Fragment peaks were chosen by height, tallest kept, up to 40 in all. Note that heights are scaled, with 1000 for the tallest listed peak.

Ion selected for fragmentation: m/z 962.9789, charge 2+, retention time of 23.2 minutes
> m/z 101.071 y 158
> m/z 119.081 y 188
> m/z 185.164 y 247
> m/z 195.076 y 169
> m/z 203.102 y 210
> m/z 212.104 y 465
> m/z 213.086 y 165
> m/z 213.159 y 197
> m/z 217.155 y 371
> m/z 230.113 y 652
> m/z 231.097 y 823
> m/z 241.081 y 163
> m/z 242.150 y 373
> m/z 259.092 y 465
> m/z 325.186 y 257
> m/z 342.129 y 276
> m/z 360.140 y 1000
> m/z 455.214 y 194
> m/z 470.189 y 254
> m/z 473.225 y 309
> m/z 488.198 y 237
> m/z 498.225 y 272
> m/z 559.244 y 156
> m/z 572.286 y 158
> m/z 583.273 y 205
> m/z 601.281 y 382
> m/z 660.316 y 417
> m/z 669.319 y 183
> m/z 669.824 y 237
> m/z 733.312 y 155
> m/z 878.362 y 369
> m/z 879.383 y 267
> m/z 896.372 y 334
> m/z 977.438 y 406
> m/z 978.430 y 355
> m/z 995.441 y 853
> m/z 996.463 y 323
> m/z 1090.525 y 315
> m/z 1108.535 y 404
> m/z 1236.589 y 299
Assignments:
217.16: y2
230.11: b2
559.24: b6
733.31: b8
896.37: b9
995.44: b10
1108.54: b11
1236.59: b12
212.10: b2-H2O
213.09: b2-NH3
878.36: b9-H2O
977.44: b10-H2O
978.43: b10-NH3
1090.53: b11-H2O
342.13: TEE-H2O internal
360.14: TEE internal
473.23: TEEL internal
488.20: QTEE internal
101.07: imm(Q)
Peptide call: TQGGSQSSYVLQTEELVV, 90%
Explained intensity: 55% | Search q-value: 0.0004 | From protein: Semenogelin-2 (SEMG2, Q02383) | Residues: 186-203 | Taxon: Homo sapiens | Measured neutral mass: 1923.943 Da | Termini: one end was not made by the enzyme

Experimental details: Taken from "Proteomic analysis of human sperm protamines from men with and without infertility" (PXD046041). The sample under study is from Homo sapiens. Sample conditions: material: sperm; extract: acid-extracted protamines, gel bands of protamine 1 and 2. The protease here was trypsin. Which instrument? Orbitrap Fusion Lumos.